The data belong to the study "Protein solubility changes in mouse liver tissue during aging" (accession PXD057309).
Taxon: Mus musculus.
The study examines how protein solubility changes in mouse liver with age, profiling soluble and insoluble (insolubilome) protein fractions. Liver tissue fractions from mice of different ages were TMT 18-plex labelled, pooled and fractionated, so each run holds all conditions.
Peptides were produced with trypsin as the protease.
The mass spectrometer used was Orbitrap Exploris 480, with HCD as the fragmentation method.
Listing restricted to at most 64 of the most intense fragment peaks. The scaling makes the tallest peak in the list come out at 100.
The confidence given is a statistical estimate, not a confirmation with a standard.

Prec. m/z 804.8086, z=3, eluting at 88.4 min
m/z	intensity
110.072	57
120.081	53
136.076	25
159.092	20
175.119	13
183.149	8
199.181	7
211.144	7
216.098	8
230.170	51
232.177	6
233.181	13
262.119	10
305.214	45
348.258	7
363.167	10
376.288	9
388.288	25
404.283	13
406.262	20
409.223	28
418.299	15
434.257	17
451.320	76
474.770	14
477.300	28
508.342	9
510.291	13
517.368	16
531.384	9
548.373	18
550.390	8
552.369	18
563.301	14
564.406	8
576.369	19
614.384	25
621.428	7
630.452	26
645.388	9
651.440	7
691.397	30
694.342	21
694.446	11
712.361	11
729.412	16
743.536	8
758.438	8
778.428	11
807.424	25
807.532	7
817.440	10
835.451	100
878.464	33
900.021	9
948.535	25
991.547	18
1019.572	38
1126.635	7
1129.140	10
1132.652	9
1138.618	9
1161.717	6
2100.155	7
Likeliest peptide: (tmtpro)-EEMLALFLK(tmtpro)DYK(tmtpro)
Certainty: very high
Competing matches: none
Modifications: a TMTpro tag on the N-terminus, a TMTpro tag on K9 and a TMTpro tag on K12 | Chemical formula: C94[13C]21H185N17[15N]6O29S | Theoretical neutral mass: 2411.3956 Da | Bonds covered: 11 of 11 | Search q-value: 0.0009 | Protein: GRB10-interacting GYF protein 2 (Gigyf2, Q6Y7W8) | Species: Mus musculus | Order not fixed by the main ion series: none
Marked peaks: 120.081: F immonium, 136.076: Y immonium, 305.214: cleaved tag, 406.262: a1, 434.257: b1, 451.320: y1, 563.301: b2, 614.384: y2, 694.342: b3, 729.412: y3, 807.424: b4, 878.464: b5, 900.021: b10^2, 991.547: b6, 1138.618: b7, 1161.717: y4